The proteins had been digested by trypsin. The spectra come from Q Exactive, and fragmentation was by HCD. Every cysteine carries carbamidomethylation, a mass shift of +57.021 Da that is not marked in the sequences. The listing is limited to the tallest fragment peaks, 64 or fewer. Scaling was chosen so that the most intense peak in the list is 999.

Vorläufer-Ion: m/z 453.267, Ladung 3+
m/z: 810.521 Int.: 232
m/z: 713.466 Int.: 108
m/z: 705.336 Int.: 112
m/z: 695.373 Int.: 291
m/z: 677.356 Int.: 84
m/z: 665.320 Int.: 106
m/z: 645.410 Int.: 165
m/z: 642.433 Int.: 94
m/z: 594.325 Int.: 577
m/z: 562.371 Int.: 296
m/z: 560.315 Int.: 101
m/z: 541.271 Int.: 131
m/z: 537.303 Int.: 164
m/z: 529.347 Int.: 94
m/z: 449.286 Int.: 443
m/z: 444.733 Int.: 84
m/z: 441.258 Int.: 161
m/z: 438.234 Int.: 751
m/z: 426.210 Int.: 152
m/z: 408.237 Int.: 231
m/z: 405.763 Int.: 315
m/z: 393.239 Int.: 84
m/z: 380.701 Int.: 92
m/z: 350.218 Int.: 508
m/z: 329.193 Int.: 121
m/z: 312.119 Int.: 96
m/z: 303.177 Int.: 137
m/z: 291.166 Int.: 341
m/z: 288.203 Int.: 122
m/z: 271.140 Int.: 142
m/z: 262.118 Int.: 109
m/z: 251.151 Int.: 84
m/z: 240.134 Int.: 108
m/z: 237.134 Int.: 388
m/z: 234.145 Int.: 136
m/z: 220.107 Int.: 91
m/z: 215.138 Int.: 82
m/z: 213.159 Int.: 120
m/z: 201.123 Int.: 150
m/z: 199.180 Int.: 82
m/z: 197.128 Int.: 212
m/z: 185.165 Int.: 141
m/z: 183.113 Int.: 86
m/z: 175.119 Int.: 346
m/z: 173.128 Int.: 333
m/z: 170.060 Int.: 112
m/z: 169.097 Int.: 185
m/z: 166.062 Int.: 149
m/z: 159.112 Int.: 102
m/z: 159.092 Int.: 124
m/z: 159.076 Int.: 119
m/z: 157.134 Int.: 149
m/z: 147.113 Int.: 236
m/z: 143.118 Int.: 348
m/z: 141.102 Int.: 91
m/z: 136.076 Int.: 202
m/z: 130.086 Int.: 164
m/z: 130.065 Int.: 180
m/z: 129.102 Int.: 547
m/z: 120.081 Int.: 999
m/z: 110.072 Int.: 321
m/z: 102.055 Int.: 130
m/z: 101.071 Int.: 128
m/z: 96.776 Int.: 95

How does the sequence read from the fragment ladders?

With m/z 453.267 and charge 3+, the precursor has a neutral mass of 1356.779 Da.

Stepping through the y ions from the C-terminus, beginning from water plus a proton (19.018):
y1 147.113: +128.095 = K
y2 234.145: +87.032 = S
y3 291.166: +57.021 = G
y4 438.234: +147.068 = F
y5 537.303: +99.069 = V
y6 594.325: +57.022 = G
y7 695.373: +101.048 = T
The whole peptide (MH+) lies 662.41 above the last y ion, matching a stretch that the mass alone does not identify

b series, N-terminal residue first, counted from a proton (1.007):
b2 237.134: +236.127 = a gap that could be H + V
b3 350.218: +113.084 = L/I
b4 449.286: +99.068 = V
b5 562.371: +113.085 = L/I

From b 562.371, y 695.373 and the neutral mass: 101.05 = T

Partial sequence: <236.127>LVLTTGVFGSK. Each L may be isoleucine.

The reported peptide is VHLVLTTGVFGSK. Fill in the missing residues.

VH accounts for the 236.127 gap (calc. 236.127).
Peptide mass: 1356.777 Da (calculated).

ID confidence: 99%
Identified fragments: 147.113 -> y1, 234.145 -> y2, 291.166 -> y3, 438.234 -> y4, 537.303 -> y5, 594.325 -> y6, 695.373 -> y7, 237.134 -> b2, 350.218 -> b3, 449.286 -> b4, 562.371 -> b5, 129.102 -> y1-H2O, 130.086 -> y1-NH3, 677.356 -> y7-H2O, 645.410 -> b6-H2O, 159.076 -> int(TG), 185.165 -> int(LV-CO), 197.128 -> int(LT-H2O), 213.159 -> int(LV), 215.138 -> int(LT), 251.151 -> int(HL), 110.072 -> imm H, 120.081 -> imm F